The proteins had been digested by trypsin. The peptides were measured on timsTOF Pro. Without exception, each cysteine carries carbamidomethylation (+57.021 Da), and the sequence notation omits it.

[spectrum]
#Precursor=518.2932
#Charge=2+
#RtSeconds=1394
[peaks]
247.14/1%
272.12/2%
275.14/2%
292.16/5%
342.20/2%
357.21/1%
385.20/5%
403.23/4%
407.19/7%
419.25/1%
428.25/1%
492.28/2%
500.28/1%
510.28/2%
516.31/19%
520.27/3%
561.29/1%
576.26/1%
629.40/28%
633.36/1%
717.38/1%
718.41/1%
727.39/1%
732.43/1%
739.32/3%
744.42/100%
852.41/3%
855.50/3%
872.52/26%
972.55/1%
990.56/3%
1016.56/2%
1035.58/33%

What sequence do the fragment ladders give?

The precursor ion at m/z 518.2932 carries charge 2+, so its neutral mass is 1034.572 Da.

Reading from the C-terminal end, the y series starts at water plus a proton (19.018):
y? 403.23: +384.21 = residues left unassigned
y? 516.31: +113.08 = L/I
y? 629.40: +113.09 = L/I
y? 744.42: +115.02 = D
y? 872.52: +128.10 = K
Gap between the last y ion and the whole peptide (MH+): 163.06 = Y

Starting from a proton (1.007), the b series reads from the N-terminus:
b2 292.16: +291.15 = possibly K + Y (order not shown)
b3 407.19: +115.03 = D
b4 520.27: +113.08 = L/I
b5 633.36: +113.09 = L/I
b6 732.43: +99.07 = V
Last b ion to whole peptide (MH+, less water): 285.14 = possibly E + R, or V + W (order not shown)

From these steps alone: YKDLLV{285.14}. Leu and Ile weigh the same, so both are written L.

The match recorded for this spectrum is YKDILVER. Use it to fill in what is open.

ER weighs 285.144, for the gap of 285.14.
The whole peptide comes to 1034.576 Da, against 1034.572 measured.

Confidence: 99%
Labelled peaks: {"y6": 744.42, "prec": 1035.58, "y5": 629.40, "y7": 872.52, "y4": 516.31, "b3": 407.19, "b2": 292.16, "y3": 403.23, "b4": 520.27, "a4": 492.28, "b2-NH3": 275.14, "b6": 732.43, "y6-NH3": 727.39, "int. KDI": 357.21, "y7-NH3^2": 428.25, "b5": 633.36}